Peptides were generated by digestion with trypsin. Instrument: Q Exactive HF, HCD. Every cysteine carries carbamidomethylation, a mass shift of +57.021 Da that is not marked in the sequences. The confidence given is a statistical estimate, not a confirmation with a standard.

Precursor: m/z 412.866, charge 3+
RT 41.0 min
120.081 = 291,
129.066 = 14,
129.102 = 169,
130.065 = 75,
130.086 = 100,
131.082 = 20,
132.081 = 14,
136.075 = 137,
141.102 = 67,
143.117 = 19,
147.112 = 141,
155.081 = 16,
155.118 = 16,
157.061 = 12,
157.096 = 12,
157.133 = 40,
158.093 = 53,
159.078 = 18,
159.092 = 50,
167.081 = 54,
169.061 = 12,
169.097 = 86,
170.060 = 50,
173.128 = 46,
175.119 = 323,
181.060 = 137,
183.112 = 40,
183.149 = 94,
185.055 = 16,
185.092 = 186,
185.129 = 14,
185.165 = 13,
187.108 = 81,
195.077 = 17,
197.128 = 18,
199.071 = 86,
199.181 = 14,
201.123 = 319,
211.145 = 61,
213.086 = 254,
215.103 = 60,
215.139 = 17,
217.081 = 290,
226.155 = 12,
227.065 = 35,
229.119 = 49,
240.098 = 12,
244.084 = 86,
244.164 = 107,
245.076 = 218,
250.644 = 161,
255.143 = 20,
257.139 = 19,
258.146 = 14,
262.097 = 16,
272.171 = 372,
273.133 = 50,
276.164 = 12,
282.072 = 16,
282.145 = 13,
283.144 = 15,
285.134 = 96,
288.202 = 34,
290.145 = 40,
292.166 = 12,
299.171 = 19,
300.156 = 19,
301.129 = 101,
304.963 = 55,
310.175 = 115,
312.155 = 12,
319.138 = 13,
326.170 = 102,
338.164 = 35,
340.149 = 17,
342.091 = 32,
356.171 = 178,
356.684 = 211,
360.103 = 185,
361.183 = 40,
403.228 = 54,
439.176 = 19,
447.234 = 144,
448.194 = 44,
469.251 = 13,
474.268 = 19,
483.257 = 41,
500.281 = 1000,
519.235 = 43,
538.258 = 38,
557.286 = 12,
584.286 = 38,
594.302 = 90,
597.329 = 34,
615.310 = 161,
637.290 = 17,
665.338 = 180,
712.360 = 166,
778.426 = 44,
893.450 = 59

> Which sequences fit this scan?
VDEDIAFHYK
Estimated probability: 0.99

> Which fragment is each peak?
147.11 -> y1 +K | 310.18 -> y2 +Y | 447.23 -> y3 +H | 594.30 -> y4 +F | 665.34 -> y5 +A | 778.43 -> y6 +I | 893.45 -> y7 +D | 215.10 -> b2 +VD | 129.10 -> y1-H2O | 130.09 -> y1-NH3 | 292.17 -> y2-H2O | 187.11 -> a2 | 120.08 -> imm(F) | 136.08 -> imm(Y)